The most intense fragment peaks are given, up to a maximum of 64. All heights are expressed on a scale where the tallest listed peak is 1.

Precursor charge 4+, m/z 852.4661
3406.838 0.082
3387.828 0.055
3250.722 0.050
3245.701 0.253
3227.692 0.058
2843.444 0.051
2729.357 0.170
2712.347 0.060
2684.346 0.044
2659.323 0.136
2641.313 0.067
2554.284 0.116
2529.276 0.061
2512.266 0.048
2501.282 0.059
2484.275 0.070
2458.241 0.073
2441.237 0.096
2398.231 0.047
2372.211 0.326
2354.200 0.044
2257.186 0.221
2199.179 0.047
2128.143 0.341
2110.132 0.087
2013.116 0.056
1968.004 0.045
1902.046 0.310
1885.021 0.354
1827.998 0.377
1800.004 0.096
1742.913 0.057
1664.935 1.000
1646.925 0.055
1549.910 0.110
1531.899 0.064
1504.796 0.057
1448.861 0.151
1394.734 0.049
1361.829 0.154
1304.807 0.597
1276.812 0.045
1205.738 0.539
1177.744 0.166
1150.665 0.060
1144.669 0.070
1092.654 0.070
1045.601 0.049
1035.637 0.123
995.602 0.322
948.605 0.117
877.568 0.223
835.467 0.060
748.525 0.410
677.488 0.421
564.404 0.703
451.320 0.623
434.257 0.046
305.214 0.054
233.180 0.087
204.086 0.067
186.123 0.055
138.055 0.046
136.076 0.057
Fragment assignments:
m/z 451.320: y1
m/z 564.404: y2
m/z 677.488: y3
m/z 748.525: y4
m/z 877.568: y5
m/z 948.605: y6
m/z 1035.637: y7
m/z 1150.665: y8
m/z 1394.734: y10
m/z 2013.116: b13
m/z 2128.143: b14
m/z 2257.186: b15
m/z 2372.211: b16
m/z 2659.323: b19
m/z 2843.444: b21
m/z 2110.132: b14-18
m/z 2354.200: b16-18
m/z 2441.237: b17-18
m/z 2512.266: b18-18
m/z 2641.313: b19-18
m/z 2712.347: b20-18
m/z 3406.838: parent
m/z 136.076: immonium Y
m/z 305.214: tag ion
Candidate: EK[TMTpro]EPIVGSTDYGK[TMTpro]DEDSAEALLK[TMTpro]
Match confidence: near certain
Could also be: none close
PTMs: a TMTpro tag on K2, a TMTpro tag on K13 and a TMTpro tag on K23
Elemental formula: C131[13C]21H247N29[15N]6O51
Backbone bonds with an ion: 10 of 22
Neutral mass: 3405.835 Da
Residues whose order the peaks leave open: E1-K13

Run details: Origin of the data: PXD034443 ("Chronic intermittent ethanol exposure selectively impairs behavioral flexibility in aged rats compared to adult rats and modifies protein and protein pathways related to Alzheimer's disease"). The sample was taken from Rattus norvegicus. Conditions of this sample: material: hippocampus; time: young adult (8 weeks old at start); tmt mix: ethanol gavage and water gavage rats; fraction: 18. Protease used: trypsin. Recorded on Q Exactive HF.